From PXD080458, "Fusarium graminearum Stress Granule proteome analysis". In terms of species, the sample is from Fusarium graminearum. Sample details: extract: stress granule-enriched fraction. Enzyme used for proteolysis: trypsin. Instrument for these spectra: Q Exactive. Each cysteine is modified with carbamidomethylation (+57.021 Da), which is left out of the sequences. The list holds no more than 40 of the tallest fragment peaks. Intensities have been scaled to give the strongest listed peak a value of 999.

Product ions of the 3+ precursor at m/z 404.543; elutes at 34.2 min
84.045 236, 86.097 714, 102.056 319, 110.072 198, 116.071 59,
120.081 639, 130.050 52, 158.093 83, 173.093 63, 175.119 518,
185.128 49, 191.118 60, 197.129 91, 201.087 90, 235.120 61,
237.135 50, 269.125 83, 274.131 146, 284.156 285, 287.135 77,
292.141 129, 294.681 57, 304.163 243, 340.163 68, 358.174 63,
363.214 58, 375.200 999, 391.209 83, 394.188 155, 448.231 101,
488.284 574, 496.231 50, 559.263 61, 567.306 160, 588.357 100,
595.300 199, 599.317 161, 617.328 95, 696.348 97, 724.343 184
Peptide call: GPHVGFELAER [99%]
Calculated mass: 1210.6095 Da
Explained intensity: 85%
Cleavages seen: 8 of 10
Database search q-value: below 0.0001
Protein match: Altered inheritance of mitochondria protein 32 (FUG_LOCUS89415, A0A4E9EB88)
Protein positions: 542-552
Observed mass: 1210.607 Da
Fragment ions: 175.119 y1 +R, 304.163 y2 +E, 375.200 y3 +A, 488.284 y4 +L, 617.328 y5 +E, 292.141 b3 +GPH, 391.209 b4 +V, 448.231 b5 +G, 595.300 b6 +F, 724.343 b7 +E, 158.093 y1-NH3, 287.135 y2-NH3, 358.174 y3-NH3, 599.317 y5-H2O, 274.131 b3-H2O, 363.214 a4, 567.306 a6, 696.348 a7, 173.093 internal-AE-CO, 185.128 internal-LA, 201.087 internal-AE, 235.120 internal-PH, 237.135 internal-HV, 84.045 immonium E-H2O, 86.097 immonium L/I, 102.056 immonium E, 110.072 immonium H, 120.081 immonium F